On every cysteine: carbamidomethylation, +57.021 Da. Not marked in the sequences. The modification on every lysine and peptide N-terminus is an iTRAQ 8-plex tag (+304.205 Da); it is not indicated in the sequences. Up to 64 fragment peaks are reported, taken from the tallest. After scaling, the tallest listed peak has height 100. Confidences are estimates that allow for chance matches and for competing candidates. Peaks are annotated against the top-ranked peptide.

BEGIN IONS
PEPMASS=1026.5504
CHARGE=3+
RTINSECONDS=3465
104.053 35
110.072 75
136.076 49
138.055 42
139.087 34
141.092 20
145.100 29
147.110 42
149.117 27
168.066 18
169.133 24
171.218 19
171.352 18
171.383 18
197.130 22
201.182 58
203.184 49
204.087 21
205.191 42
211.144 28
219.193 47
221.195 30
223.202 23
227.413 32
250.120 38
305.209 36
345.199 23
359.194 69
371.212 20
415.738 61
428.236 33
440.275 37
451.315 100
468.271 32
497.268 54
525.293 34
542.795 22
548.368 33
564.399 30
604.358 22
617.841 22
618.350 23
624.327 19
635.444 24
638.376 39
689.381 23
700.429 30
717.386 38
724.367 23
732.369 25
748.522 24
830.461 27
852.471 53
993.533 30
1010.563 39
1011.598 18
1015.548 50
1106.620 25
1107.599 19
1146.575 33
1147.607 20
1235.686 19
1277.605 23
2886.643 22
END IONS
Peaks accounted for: 104.05 imm(M), 136.08 imm(Y), 305.21 whole tag, 440.28 a1+, 451.32 y1+, 468.27 b1+, 525.29 b2+, 564.40 y2+, 635.44 y3+, 638.38 b3+, 700.43 y10++, 748.52 y4+, 852.47 b5+, 1015.55 b6+, 1146.58 b7+, 1277.61 b8+
Match: YGIVDYMMEQSGPPSEQILALK
P(correct): 0.90
Elemental formula: C124[13C]14H221N31[15N]2O41S2
Theoretical neutral mass: 3076.6075 Da
Error: +7.1 ppm
Matched intensity: 30%
Precursor neutral mass: 3076.629 Da
Order not fixed by the main ion series: V4-D5, E9-G12, P13-I18

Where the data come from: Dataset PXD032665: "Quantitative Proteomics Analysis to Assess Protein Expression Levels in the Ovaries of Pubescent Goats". Organism of origin: Capra hircus. The protease here was trypsin. Instrument: Q Exactive HF.